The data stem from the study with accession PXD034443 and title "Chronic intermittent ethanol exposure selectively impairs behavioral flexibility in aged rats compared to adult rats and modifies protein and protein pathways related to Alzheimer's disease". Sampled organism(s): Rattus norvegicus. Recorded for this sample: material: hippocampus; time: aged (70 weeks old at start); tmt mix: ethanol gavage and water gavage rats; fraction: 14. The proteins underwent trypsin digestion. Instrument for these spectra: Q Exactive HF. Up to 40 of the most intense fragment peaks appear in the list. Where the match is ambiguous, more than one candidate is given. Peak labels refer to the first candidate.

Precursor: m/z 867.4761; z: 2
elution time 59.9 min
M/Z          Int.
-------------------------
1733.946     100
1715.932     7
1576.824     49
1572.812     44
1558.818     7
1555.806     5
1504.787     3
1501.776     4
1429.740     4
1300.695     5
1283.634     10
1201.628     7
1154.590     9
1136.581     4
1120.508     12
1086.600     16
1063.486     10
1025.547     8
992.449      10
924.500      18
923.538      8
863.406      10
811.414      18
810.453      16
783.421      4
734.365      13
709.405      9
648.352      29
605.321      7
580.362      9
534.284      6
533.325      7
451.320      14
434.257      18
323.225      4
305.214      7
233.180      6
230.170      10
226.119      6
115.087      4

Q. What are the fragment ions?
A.
ion	m/z
y1 +K(+304.21)	451.320
y2 +E	580.362
y3 +E	709.405
y4 +T	810.453
y5 +L	923.538
y6 +Y	1086.600
y7 +D	1201.628
y8 +V	1300.695
b1 +(+304.21)-E	434.257
b2 +V	533.325
b3 +D	648.352
b4 +Y	811.414
b5 +L	924.500
b6 +T	1025.547
b7 +E	1154.590
b8 +E	1283.634
b7-H2O	1136.581
a4	783.421
precursor	1733.946
intact tag	305.214

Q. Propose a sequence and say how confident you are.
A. (+304.21)-EVDYLTEEK(+304.21) [firm, 99%]